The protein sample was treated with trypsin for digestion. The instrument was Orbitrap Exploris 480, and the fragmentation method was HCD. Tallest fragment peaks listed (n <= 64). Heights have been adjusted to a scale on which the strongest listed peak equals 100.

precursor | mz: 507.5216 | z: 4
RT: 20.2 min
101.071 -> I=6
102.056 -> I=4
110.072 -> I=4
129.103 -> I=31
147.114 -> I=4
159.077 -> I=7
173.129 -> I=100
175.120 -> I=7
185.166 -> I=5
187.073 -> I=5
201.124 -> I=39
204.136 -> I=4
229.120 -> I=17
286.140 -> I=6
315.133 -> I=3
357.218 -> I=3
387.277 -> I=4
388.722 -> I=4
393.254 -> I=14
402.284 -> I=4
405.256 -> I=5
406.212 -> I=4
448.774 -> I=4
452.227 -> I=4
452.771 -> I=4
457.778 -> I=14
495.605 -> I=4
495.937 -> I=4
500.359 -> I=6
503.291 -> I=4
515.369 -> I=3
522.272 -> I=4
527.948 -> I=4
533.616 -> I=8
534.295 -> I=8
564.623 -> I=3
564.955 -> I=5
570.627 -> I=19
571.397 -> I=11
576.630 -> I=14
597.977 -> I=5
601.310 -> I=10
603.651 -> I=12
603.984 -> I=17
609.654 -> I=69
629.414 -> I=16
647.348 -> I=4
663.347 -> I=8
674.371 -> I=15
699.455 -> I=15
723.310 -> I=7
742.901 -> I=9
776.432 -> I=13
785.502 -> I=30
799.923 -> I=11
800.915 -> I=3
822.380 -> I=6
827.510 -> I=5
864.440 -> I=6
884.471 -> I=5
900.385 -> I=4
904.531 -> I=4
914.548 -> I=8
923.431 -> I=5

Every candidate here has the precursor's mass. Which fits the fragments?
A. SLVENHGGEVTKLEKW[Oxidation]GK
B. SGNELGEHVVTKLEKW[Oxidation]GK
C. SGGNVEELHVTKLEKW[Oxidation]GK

SLVENHGGEVTKLEKW[Oxidation]GK, labeled A.

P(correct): 90%
Annotation:
102.056	Imm-E
110.072	Imm-H
129.103	y1-H2O
147.114	y1
159.077	internal GE-CO
173.129	a2
187.073	internal GE
201.124	b2
204.136	y2
229.120	internal VE
286.140	internal GEV
388.722	y6 2+
406.212	y3
452.771	y7 2+
495.605	y13 3+
495.937	y13 3+ isotope
503.291	y8 2+
533.616	y14 3+
576.630	y15 3+
609.654	y16 3+
647.348	y17 3+
663.347	y5
674.371	y12 2+
742.901	y13 2+
776.432	y6
799.923	y14 2+
864.440	y15 2+
904.531	y7
923.431	b9